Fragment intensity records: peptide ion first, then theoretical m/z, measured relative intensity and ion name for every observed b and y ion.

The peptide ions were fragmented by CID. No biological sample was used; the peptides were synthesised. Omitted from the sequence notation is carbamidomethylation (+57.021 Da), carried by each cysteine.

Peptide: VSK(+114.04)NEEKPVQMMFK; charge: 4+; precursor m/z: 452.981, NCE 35
147.11	2	y1
187.11	5	b2
213.11	2	y3^2
215.13	3	b3^2
272.15	3	b4^2
278.63	5	y4^2
294.18	9	y2
310.49	1	b7^3
336.67	7	b5^2
342.66	6	y5^2
375.87	5	b9^3
379.86	5	y9^3
392.20	6	y6^2
401.19	6	b6^2
418.55	90	b10^3
422.88	4	y10^3
425.22	46	y3
429.25	12	b3
440.72	9	y7^2
462.23	1	b11^3
504.77	14	y8^2
505.91	5	b12^3
513.76	4	b8^2
541.61	35	y12^3
543.29	6	b4
554.94	10	b13^3
556.26	100	y4
563.30	32	b9^2
569.29	35	y9^2
570.62	57	y13^3
627.33	43	b10^2
633.81	9	y10^2
672.33	2	b5
684.32	7	y5
690.84	6	y11^2
692.85	12	b11^2
758.37	3	b12^2
801.37	1	b6
880.44	1	y7

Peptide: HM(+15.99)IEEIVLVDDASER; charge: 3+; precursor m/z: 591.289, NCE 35
175.12	2	y1
199.60	2	b3^2
304.16	12	y2
328.64	4	b5^2
346.65	2	y6^2
385.18	5	b6^2
391.19	21	y3
396.18	8	y7^2
398.19	1	b3
434.72	65	b7^2
452.72	22	y8^2
462.23	14	y4
491.26	82	b8^2
502.26	15	y9^2
527.23	12	b4
540.79	100	b9^2
558.80	25	y10^2
577.26	23	y5
598.30	2	b10^2
623.32	4	y11^2
655.82	4	b11^2
656.27	11	b5
687.84	3	y12^2
691.34	37	b12^2
692.28	95	y6
734.85	24	b13^2
744.38	2	y13^2
769.35	22	b6
791.35	51	y7
799.37	11	b14^2
817.90	2	y14^2
868.42	45	b7
904.44	26	y8
981.51	19	b8
1003.51	2	y9
1080.58	1	b9

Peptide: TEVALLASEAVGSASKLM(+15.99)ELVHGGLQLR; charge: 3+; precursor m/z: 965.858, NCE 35
330.17	3	b3
390.73	3	y7^2
401.20	4	b4
416.26	2	y3
440.26	1	y8^2
496.80	6	y9^2
514.29	4	b5
529.35	1	y4
561.32	1	y10^2
586.37	4	y5
627.37	5	b6
643.39	19	y6
691.38	3	y12^2
698.41	5	b7
755.43	3	y13^2
757.91	4	b16^2
780.45	22	y7
785.44	2	b8
798.95	6	y14^2
814.45	2	b17^2
834.47	5	y15^2
877.98	13	y16^2
879.52	14	y8
887.97	2	b18^2
906.49	44	y17^2
914.48	2	b9
956.03	14	y18^2
985.52	6	b10
991.55	28	y19^2
992.60	19	y9
1009.03	4	b20^2
1056.07	19	y20^2
1058.56	11	b21^2
1084.59	4	b11
1099.58	62	y21^2
1121.64	6	y10
1127.09	15	b22^2
1135.10	100	y22^2
1141.61	4	b12
1155.60	3	b23^2
1184.11	5	b24^2
1191.64	62	y23^2
1228.64	2	b13
1240.66	2	b25^2
1248.19	19	y24^2
1268.68	3	y11
1283.70	29	y25^2
1299.68	2	b14
1304.69	4	b26^2
1333.24	8	y26^2
1361.23	3	b27^2
1386.71	2	b15
1627.89	2	b17

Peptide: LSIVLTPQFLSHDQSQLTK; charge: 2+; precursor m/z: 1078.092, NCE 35
361.24	1	y3
413.28	2	b4
576.34	3	y5
627.41	2	b6
704.39	7	y6
764.89	20	y13^2
815.42	17	y14^2
819.42	6	y7
871.96	16	y15^2
897.97	2	b16^2
921.49	13	y16^2
954.51	3	b17^2
956.48	7	y8
978.03	7	y17^2
999.59	2	b9
1005.04	2	b18^2
1021.55	3	y18^2
1043.51	19	y9
1112.67	1	b10
1156.60	9	y10
1303.66	8	y11
1336.76	2	b12
1431.72	2	y12
1451.79	9	b13
1528.78	100	y13
1579.85	4	b14
1629.82	25	y14
1666.88	2	b15
1742.91	7	y15
1794.94	3	b16
1908.02	2	b17

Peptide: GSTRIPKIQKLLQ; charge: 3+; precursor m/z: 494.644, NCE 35
147.08	3	y1
258.15	3	b5^2
260.16	2	y2
306.68	6	b6^2
370.72	4	b7^2
371.74	17	y6^2
373.24	2	y3
402.21	24	b4
427.27	33	b8^2
484.32	9	y8^2
501.34	6	y4
515.29	39	b5
540.86	2	y9^2
555.34	14	b10^2
611.89	23	b11^2
612.35	31	b6
618.91	4	y10^2
629.40	22	y5
668.43	100	b12^2
669.43	23	y11^2
712.95	1	y12^2
740.44	27	b7
742.48	12	y6
853.53	4	b8
870.58	2	y7

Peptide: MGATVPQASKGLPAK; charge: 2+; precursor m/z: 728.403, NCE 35
260.11	1	b3
315.20	7	y3
361.15	1	b4
460.22	5	b5
485.31	3	y5
498.80	8	y10^2
548.33	3	y11^2
598.85	2	y12^2
613.40	1	y6
634.37	2	y13^2
662.88	2	y14^2
700.44	4	y7
771.47	3	y8
899.53	2	y9
996.58	100	y10
1095.65	4	y11
1141.60	13	b12

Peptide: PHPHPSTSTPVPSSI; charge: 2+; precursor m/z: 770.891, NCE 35
235.12	4	b2
306.17	1	y3
403.22	53	y4
469.23	7	b4
502.29	2	y5
520.25	1	b10^2
569.79	6	b11^2
599.34	12	y6
618.31	4	b12^2
653.32	7	b6
653.84	2	y13^2
661.83	4	b13^2
700.39	3	y7
705.34	7	b14^2
722.36	3	y14^2
754.36	3	b7
841.40	3	b8
888.47	1	y9
942.44	15	b9
1072.55	11	y11
1138.56	100	b11
1306.66	9	y13

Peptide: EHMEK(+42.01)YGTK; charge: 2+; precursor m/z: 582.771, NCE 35
267.11	23	b2
398.15	19	b3
430.68	1	b6^2
449.72	5	y7^2
459.19	1	b7^2
468.25	6	y4
509.72	23	b8^2
518.25	24	y8^2
527.19	7	b4
638.35	27	y5
767.39	45	y6
898.43	100	y7
1018.43	2	b8
1035.49	1	y8

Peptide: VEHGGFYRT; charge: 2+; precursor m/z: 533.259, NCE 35
229.12	4	b2
276.17	2	y2
366.18	28	b3
419.20	91	y7^2
423.20	9	b4
439.23	7	y3
473.73	30	b8^2
480.22	2	b5
483.73	15	y8^2
586.30	7	y4
627.29	4	b6
643.32	26	y5
700.34	100	y6
790.35	2	b7
837.40	22	y7

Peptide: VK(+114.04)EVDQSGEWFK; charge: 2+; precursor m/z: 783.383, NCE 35
294.18	9	y2
342.21	15	b2
441.21	2	y7^2
471.26	27	b3
480.26	21	y3
543.76	1	b9^2
570.32	20	b4
609.30	4	y4
636.80	3	b10^2
666.32	17	y5
685.35	24	b5
710.33	3	b11^2
733.85	43	y11^2
753.36	28	y6
813.41	9	b6
881.42	30	y7
900.44	7	b7
957.46	3	b8
996.44	57	y8
1086.51	15	b9
1095.51	50	y9
1224.55	100	y10
1272.59	12	b10
1419.65	9	b11

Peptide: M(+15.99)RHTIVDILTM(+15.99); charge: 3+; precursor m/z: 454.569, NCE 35
166.05	28	y1
267.10	48	y2
271.63	3	b4^2
328.17	12	b5^2
377.71	4	b6^2
380.18	4	y3
435.22	21	b7^2
441.20	4	b3
491.76	48	b8^2
542.25	3	b4
548.30	96	b9^2
598.83	100	b10^2